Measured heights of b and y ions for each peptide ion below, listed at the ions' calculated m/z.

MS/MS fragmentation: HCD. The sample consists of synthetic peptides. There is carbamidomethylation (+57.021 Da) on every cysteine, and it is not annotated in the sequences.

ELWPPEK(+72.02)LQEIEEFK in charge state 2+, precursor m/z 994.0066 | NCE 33
```
147.11:0.112 [y(1)]
243.13:0.130 [b(2)]
294.18:0.234 [y(2)]
423.22:0.060 [y(3)]
429.21:0.033 [b(3)]
526.27:0.047 [b(4)]
552.27:0.074 [y(4)]
665.35:0.056 [y(5)]
731.38:0.262 [y(11)²⁺]
779.90:1.000 [y(12)²⁺]
794.39:0.065 [y(6)]
872.94:0.020 [y(13)²⁺]
922.45:0.073 [y(7)]
1035.54:0.100 [y(8)]
1235.65:0.090 [y(9)]
1364.69:0.051 [y(10)]
1461.75:0.233 [y(11)]
1558.80:0.330 [y(12)]
```

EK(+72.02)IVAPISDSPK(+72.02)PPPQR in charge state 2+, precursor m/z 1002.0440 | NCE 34
```
175.12:0.070 [y(1)]
330.17:0.537 [b(2)]
400.23:0.039 [y(3)]
443.25:0.318 [b(3)]
497.28:0.086 [y(4)]
542.32:0.097 [b(4)]
594.34:0.525 [y(5)]
613.36:0.046 [b(5)]
695.87:0.030 [y(12)²⁺]
891.50:0.138 [y(7)]
978.54:0.387 [y(8)]
1093.56:0.042 [y(9)]
1180.60:0.165 [y(10)]
1293.68:0.059 [y(11)]
1390.73:1.000 [y(12)]
1461.77:0.354 [y(13)]
1560.84:0.170 [y(14)]
1673.92:0.053 [y(15)]
```

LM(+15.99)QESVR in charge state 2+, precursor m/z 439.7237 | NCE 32
```
175.12:0.193 [y(1)]
261.13:0.147 [b(2)]
274.19:0.081 [y(2)]
309.66:0.006 [y(5)²⁺]
361.22:0.161 [y(3)]
383.18:0.193 [y(6)²⁺]
389.19:0.036 [b(3)]
490.26:0.235 [y(4)]
518.23:0.012 [b(4)]
605.26:0.005 [b(5)]
618.32:1.000 [y(5)]
704.33:0.005 [b(6)]
765.36:0.199 [y(6)]
```